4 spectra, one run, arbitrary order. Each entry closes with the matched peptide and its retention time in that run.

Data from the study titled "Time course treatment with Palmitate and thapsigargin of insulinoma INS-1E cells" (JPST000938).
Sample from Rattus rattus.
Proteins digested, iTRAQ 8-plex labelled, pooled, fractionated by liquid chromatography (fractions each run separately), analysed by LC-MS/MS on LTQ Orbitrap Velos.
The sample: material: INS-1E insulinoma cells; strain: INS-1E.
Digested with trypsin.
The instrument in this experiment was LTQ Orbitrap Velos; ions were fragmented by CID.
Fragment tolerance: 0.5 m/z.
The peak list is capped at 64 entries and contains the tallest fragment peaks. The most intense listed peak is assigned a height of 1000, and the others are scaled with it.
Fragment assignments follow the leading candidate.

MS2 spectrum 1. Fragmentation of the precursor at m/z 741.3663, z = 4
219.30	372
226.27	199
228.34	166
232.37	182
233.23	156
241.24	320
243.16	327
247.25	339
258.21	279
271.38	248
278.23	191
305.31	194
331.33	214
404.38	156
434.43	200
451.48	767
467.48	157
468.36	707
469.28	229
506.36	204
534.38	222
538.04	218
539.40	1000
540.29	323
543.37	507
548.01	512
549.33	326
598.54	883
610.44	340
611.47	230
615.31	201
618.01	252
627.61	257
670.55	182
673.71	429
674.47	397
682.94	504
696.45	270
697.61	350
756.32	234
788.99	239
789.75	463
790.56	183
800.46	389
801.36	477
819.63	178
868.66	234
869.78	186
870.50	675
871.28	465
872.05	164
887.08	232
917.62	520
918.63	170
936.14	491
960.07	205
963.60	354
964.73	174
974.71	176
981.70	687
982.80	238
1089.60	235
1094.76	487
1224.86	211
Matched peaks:
| m/z | ion |
|---|---|
| 232.37 | y2 |
| 331.33 | y3 |
| 543.37 | y5 |
| 618.01 | y11++ |
| 788.99 | y14++ |
| 870.50 | y15++ |
| 468.36 | b1 |
| 539.40 | b2 |
| 610.44 | b3 |
| 434.43 | b5++ |
| 981.70 | b6 |
| 1094.76 | b7 |
| 800.46 | b11++ |
| 963.60 | b6-H2O |
| 1089.60 | b16-H2O++ |
| 469.28 | b1 isotope |
| 540.29 | b2 isotope |
| 964.73 | b6-H2O isotope |
| 982.80 | b6 isotope |
Top candidate: (+304.21)-YAAQENLEYNVEPQEISHPDVGR - 99%
Eluted at 45.3 min

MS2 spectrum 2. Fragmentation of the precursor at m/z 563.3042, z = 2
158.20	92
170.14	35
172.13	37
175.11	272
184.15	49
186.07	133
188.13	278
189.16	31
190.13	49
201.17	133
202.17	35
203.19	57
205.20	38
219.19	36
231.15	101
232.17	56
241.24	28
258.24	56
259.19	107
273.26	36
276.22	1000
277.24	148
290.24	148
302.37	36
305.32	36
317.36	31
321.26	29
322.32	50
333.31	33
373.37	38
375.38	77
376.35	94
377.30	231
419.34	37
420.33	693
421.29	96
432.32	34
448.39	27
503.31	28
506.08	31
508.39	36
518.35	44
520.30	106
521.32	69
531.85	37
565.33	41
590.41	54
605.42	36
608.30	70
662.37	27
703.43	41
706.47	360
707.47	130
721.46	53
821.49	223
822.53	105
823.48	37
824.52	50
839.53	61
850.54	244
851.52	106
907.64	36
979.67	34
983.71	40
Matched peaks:
| m/z | ion |
|---|---|
| 175.11 | y1 |
| 276.22 | y2 |
| 518.35 | y4 |
| 605.42 | y5 |
| 706.47 | y6 |
| 420.33 | b1 |
| 521.32 | b2 |
| 608.30 | b3 |
| 721.46 | b4 |
| 850.54 | b5 |
| 158.20 | y1-NH3 |
| 258.24 | y2-H2O |
| 259.19 | y2-NH3 |
| 503.31 | b2-H2O |
| 590.41 | b3-H2O |
| 703.43 | b4-H2O |
| 421.29 | b1 isotope |
| 707.47 | y6 isotope |
| 851.52 | b5 isotope |
Top candidate: (+304.21)-DTSLETR - 98%
Eluted at 12.8 min

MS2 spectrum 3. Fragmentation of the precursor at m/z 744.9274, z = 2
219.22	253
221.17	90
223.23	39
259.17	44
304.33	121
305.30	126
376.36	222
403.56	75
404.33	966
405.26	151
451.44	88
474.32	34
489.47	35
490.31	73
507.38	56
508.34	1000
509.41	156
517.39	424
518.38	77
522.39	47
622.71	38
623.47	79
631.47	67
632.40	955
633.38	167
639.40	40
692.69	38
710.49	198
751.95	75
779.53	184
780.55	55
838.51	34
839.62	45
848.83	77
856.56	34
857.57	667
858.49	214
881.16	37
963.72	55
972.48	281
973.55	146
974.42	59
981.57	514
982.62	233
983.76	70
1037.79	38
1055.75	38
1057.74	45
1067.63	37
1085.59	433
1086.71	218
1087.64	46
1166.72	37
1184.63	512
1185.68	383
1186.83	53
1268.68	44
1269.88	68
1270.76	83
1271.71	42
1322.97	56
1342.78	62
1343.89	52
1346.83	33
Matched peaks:
| m/z | ion |
|---|---|
| 451.44 | y1 |
| 508.34 | y2 |
| 623.47 | y3 |
| 710.49 | y4 |
| 857.57 | y5 |
| 972.48 | y6 |
| 1085.59 | y7 |
| 404.33 | b1 |
| 517.39 | b2 |
| 632.40 | b3 |
| 779.53 | b4 |
| 981.57 | b6 |
| 490.31 | y2-H2O |
| 839.62 | y5-H2O |
| 1067.63 | y7-H2O |
| 376.36 | a1 |
| 489.47 | a2 |
| 838.51 | a5 |
| 405.26 | b1 isotope |
| 509.41 | y2 isotope |
| 518.38 | b2 isotope |
| 633.38 | b3 isotope |
| 780.55 | b4 isotope |
| 858.49 | y5 isotope |
| 973.55 | y6 isotope |
| 982.62 | b6 isotope |
| 1086.71 | y7 isotope |
Top candidate: (+304.21)-VIDFSDGK(+304.21) - 99%
Eluted at 43.9 min

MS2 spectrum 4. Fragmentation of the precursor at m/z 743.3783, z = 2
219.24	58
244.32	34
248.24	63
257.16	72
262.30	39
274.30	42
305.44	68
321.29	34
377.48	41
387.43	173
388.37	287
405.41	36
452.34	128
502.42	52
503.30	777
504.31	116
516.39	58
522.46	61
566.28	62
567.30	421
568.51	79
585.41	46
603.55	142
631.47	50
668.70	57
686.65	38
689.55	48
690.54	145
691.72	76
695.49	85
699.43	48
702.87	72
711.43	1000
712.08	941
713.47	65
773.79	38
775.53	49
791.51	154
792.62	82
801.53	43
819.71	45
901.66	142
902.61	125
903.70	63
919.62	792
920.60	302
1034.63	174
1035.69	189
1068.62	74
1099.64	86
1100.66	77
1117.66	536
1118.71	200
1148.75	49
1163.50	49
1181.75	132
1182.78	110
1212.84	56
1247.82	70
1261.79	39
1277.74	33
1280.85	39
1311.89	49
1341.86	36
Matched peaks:
| m/z | ion |
|---|---|
| 274.30 | y2 |
| 387.43 | y3 |
| 516.39 | y4 |
| 603.55 | y5 |
| 690.54 | y6 |
| 791.51 | y7 |
| 919.62 | y8 |
| 1034.63 | y9 |
| 452.34 | b1 |
| 567.30 | b2 |
| 695.49 | b3 |
| 1099.64 | b7 |
| 1212.84 | b8 |
| 1311.89 | b9 |
| 585.41 | y5-H2O |
| 901.66 | y8-H2O |
| 691.72 | y6 isotope |
| 792.62 | y7 isotope |
| 920.60 | y8 isotope |
Top candidate: (+304.21)-M(+15.99)DQTSSEIVR - 99%
Eluted at 14.3 min